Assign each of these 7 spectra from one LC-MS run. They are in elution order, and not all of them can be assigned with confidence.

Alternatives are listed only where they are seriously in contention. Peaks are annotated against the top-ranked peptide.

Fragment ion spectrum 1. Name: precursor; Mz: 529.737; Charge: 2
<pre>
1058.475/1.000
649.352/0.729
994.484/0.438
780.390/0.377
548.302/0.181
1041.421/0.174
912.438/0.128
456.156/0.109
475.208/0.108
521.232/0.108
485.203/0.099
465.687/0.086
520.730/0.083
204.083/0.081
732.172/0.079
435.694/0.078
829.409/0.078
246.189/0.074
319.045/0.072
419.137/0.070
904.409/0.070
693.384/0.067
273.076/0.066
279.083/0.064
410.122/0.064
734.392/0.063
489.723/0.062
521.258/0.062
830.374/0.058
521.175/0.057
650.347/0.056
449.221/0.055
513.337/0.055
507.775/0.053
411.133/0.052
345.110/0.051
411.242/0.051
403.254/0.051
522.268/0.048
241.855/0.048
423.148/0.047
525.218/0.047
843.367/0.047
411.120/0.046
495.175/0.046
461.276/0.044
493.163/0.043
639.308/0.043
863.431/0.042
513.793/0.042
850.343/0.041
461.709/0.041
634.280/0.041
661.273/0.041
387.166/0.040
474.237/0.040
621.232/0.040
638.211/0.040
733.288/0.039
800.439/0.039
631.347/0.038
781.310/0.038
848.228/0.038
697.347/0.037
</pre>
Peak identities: {"y5": 461.276, "y6": 548.302, "y7": 649.352, "y8": 780.390, "b2": 279.083, "b3": 410.122, "y7-H2O": 631.347, "b4-H2O": 493.163, "precursor-H2O 2+": 520.730, "precursor-H2O 2+ iso1": 521.232}
Best match: M(ox)MMTSGSAVK
Confidence: tentative
Next best: MM(ox)MTSGSAVK, tentative
From protein: ADP,ATP carrier protein (ABT, P27080)
Residues: 241-250
Observed mass: 1057.459 Da

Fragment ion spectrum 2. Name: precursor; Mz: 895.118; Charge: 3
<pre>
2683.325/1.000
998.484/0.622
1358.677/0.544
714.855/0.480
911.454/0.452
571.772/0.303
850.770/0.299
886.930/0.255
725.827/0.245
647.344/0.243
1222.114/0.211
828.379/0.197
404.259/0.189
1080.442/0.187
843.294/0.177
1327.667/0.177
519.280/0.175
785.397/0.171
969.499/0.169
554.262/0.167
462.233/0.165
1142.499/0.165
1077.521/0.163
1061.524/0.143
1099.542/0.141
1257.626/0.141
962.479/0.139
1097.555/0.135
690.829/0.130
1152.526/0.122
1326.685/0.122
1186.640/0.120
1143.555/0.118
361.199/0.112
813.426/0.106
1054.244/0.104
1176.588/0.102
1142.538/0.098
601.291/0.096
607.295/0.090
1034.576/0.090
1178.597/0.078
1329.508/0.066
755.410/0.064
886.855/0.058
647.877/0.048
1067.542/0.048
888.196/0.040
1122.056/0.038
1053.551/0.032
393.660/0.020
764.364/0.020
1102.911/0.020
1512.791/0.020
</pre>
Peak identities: {"y3": 404.259, "y4": 519.280, "y6": 647.344, "y8": 911.454, "y9": 998.484, "y10": 1097.555, "y13 2+": 714.855, "b11": 1142.538, "b11 2+": 571.772, "precursor": 2683.325}
Best match: TAAAQEGRELDLAPYVSTYGADRTK
Confidence: fairly confident
Next best: n/a
Bonds covered: 8 of 24
From protein: Uncharacterized protein (CHLRE_02g077200v5, A0A2K3E093)
Residues: 94-118
Observed mass: 2682.332 Da

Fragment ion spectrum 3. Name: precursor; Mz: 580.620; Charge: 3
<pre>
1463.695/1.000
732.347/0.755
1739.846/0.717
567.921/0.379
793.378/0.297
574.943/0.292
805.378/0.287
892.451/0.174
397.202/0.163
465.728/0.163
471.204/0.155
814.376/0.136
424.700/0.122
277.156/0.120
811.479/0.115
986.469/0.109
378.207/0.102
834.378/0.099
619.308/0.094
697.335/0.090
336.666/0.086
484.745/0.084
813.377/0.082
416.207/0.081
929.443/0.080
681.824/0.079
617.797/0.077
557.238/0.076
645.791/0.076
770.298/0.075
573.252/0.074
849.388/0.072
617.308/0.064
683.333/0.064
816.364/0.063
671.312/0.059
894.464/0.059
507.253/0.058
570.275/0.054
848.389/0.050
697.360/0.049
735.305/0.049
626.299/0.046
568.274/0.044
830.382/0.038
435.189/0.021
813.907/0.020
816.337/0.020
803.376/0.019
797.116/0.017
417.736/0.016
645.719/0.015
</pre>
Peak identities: {"y4": 568.274, "y7": 793.378, "y7 2+": 397.202, "y8": 892.451, "y11 2+": 617.308, "y12 2+": 681.824, "y13": 1463.695, "y13 2+": 732.347, "b2": 277.156, "b3": 378.207, "b4": 507.253, "b7": 848.389, "b7 2+": 424.700, "y14-NH3 2+": 805.378, "b7-H2O": 830.382, "b8-H2O": 929.443, "precursor-NH3 3+": 574.943, "precursor": 1739.846, "int TEGF": 435.189}
Best match: LYTEGFHVPAGETYR
Confidence: fairly confident
Next best: n/a
Bonds covered: 6 of 14
From protein: NADH dehydrogenase subunit 7 (CHLRE_09g405850v5, Q6V9A8)
Residues: 388-402
Observed mass: 1738.838 Da

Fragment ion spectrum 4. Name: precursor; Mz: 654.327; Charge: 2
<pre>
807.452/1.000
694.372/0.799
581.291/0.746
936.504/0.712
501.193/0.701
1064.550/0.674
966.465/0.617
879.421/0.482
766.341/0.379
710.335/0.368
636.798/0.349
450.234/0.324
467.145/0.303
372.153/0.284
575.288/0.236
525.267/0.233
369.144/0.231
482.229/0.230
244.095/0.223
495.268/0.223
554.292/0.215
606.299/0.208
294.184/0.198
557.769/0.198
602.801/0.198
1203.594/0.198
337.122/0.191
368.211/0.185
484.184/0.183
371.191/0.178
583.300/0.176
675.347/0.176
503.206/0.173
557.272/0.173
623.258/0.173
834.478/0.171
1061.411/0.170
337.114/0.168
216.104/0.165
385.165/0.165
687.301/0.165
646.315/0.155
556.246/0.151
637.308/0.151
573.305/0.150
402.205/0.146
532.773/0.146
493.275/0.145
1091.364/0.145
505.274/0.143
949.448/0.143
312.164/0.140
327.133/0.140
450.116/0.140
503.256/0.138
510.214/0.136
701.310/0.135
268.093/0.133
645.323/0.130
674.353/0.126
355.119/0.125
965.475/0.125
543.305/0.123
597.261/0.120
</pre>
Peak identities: {"y2": 294.184, "y5": 581.291, "y6": 694.372, "y7": 807.452, "y8": 936.504, "y9": 1064.550, "b2": 244.095, "b3": 372.153, "b4": 501.193, "b3-NH3": 355.119, "b5-NH3": 597.261, "b6-NH3": 710.335, "precursor-H2O 2+": 645.323, "int QEL": 371.191}
Best match: NEQELLSEAFK
Confidence: confident
Next best: n/a
Bonds covered: 6 of 10
From protein: TIR domain-containing protein (CHLRE_06g278186v5, A0A2K3DP27)
Residues: 125-135
Observed mass: 1306.639 Da

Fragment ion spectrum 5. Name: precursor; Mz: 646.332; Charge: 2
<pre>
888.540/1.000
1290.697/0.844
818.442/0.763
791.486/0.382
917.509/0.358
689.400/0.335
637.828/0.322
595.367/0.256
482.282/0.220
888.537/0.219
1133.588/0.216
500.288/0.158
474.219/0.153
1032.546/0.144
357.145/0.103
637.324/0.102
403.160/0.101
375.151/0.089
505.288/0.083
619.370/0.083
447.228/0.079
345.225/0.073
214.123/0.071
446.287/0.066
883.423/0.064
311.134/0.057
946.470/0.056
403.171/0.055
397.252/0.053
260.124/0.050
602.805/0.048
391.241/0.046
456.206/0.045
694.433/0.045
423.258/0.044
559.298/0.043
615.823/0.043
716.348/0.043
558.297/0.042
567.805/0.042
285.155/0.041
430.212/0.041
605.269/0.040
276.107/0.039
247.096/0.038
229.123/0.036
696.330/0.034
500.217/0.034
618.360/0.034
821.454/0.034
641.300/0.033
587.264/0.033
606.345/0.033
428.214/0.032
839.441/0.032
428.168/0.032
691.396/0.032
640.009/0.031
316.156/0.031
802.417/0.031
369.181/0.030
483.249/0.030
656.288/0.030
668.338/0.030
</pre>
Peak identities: {"y3": 391.241, "y4": 505.288, "y5": 618.360, "y6": 689.400, "y7": 818.442, "y8": 917.509, "y9": 1032.546, "y10": 1133.588, "y11 2+": 602.805, "b3": 260.124, "b4": 375.151, "b5": 474.219, "y10-H2O 2+": 558.297, "b4-H2O": 357.145, "b5-H2O": 456.206, "b7-H2O": 656.288, "b9-H2O": 883.423, "precursor-H2O 2+": 637.324, "precursor-NH3 2+": 637.828, "int EALN": 428.214, "int ALNM": 430.212}
Best match: SATDVEALNMLK
Confidence: confident
Next best: n/a
Bonds covered: 9 of 11
From protein: NADH dehydrogenase subunit 4L (CHLRE_09g402552v5, Q84K56)
Residues: 216-227
Observed mass: 1290.649 Da

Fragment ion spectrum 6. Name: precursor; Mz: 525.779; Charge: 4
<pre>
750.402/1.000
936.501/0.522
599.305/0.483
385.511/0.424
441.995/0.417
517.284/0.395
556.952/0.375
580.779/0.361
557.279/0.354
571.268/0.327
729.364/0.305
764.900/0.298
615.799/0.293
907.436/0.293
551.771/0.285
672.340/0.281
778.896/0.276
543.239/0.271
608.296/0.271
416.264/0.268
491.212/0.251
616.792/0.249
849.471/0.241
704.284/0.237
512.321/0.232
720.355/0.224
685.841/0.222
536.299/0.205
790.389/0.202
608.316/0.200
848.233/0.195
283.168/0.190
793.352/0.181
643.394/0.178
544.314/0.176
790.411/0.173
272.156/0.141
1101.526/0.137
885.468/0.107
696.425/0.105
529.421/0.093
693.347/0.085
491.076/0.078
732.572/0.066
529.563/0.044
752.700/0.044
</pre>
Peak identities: {"y4": 416.264, "y5": 544.314, "y6": 643.394, "y16 3+": 536.299, "b12 2+": 615.799, "b13 2+": 672.340, "b15 2+": 729.364, "b16 2+": 778.896, "b11-H2O 2+": 571.268, "b15-H2O 2+": 720.355}
Best match: DALHGLSDVNHALGGVQAGLR
Confidence: fairly confident
Next best: n/a
Bonds covered: 6 of 20
From protein: TIR domain-containing protein (CHLRE_06g278186v5, A0A2K3DP27)
Residues: 824-844
Observed mass: 2099.087 Da

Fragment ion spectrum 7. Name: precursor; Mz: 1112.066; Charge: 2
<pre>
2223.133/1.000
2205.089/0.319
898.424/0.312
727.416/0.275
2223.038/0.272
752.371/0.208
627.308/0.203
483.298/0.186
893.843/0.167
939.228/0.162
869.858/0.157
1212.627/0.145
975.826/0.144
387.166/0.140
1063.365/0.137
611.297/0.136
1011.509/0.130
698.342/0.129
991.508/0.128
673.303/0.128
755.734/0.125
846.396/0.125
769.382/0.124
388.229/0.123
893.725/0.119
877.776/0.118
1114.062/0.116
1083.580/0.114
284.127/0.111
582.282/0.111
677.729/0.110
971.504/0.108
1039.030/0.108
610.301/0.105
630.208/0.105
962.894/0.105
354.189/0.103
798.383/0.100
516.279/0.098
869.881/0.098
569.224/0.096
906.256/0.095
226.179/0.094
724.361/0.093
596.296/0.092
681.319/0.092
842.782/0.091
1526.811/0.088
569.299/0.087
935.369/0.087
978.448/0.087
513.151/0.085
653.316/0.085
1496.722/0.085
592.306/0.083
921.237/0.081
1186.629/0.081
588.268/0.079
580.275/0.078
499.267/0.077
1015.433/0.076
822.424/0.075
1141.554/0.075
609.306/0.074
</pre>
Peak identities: {"y7": 727.416, "y10": 1083.580, "y11": 1212.627, "b5": 627.308, "b6": 698.342, "b7": 769.382, "b8": 898.424, "b9": 1011.509, "b13": 1496.722, "y19-NH3 2+": 1039.030, "b6-NH3": 681.319, "precursor": 2223.133}
Best match: ELQQQAAELEIENPFPAPAK
Confidence: fairly confident
Next best: n/a
Bonds covered: 7 of 19
From protein: Putative NADH:ubiquinone oxidoreductase 17.8 kDa subunit (CHLRE_12g555150v5, Q6V505)
Residues: 130-149
Observed mass: 2222.117 Da

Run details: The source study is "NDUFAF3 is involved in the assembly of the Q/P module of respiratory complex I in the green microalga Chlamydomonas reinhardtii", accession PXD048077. Species: Chlamydomonas reinhardtii. The sample: material: purified mitochondria; extract: immunoprecipitation eluate. Digestion protease: trypsin. Instrument: Q Exactive.